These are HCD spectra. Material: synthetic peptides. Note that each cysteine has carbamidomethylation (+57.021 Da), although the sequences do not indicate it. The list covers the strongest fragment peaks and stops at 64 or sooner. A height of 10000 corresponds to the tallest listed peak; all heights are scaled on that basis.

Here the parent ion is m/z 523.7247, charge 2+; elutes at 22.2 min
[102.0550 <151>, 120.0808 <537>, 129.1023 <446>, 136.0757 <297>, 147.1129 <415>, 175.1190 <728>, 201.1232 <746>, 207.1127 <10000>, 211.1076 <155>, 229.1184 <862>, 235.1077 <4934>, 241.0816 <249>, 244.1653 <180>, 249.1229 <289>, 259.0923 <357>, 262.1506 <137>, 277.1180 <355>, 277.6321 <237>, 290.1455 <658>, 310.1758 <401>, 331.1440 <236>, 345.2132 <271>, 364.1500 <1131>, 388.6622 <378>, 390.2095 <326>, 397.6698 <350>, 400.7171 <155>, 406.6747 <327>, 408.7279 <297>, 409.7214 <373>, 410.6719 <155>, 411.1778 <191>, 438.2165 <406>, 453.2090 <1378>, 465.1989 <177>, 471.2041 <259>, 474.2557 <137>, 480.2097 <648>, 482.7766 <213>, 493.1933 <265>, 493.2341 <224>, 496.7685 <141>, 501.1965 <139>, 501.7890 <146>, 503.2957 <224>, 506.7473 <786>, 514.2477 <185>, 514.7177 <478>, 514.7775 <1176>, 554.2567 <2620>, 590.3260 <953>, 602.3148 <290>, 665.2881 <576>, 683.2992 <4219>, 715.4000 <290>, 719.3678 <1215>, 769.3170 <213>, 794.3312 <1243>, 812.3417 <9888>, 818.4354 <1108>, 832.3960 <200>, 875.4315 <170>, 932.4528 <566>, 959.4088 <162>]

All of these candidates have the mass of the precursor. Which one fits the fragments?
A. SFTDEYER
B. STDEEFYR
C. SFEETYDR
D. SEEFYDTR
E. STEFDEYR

C fits best.

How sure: firm, 99%
Ions assigned: 175.1190 [y1] | 290.1455 [y2] | 453.2090 [y3] | 554.2567 [y4] | 277.6321 [y4^2+] | 683.2992 [y5] | 812.3417 [y6] | 406.6747 [y6^2+] | 959.4088 [y7] | 480.2097 [y7^2+] | 235.1077 [b2] | 364.1500 [b3] | 493.1933 [b4] | 665.2881 [y5-H2O] | 794.3312 [y6-H2O] | 397.6698 [y6-H2O^2+] | 471.2041 [y7-H2O^2+] | 207.1127 [a2] | 465.1989 [a4] | 514.7177 [parent-H2O^2+] | 241.0816 [internal EE-H2O] | 249.1229 [internal FE-CO] | 259.0923 [internal EE] | 277.1180 [internal FE] | 102.0550 [immonium E] | 120.0808 [immonium F] | 136.0757 [immonium Y]